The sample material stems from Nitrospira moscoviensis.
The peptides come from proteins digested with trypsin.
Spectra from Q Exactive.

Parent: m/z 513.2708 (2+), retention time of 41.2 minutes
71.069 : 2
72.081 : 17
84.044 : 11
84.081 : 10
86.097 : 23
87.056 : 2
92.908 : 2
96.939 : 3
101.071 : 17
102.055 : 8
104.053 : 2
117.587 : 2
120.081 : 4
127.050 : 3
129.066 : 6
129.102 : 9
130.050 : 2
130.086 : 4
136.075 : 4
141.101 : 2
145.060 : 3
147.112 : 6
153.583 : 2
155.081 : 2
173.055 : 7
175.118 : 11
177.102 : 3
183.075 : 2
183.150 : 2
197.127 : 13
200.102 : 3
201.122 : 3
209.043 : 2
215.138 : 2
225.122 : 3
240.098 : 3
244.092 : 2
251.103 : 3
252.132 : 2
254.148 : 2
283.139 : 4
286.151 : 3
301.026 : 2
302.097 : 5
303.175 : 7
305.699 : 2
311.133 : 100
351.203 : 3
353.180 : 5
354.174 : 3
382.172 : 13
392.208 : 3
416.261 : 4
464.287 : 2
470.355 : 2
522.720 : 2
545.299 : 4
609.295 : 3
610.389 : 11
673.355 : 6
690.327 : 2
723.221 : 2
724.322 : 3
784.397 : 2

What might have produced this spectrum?
(pyro)-QIQQEIQR
Assignment confidence: almost certain, 99%

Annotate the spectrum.
84.044 a1; 86.097 Imm-L/I; 101.071 Imm-Q; 102.055 Imm-E; 175.118 y1; 197.127 a2; 225.122 b2; 286.151 y2-NH3; 303.175 y2; 353.180 b3; 392.208 y6-H2O++; 416.261 y3; 545.299 y4; 673.355 y5; 784.397 y6-NH3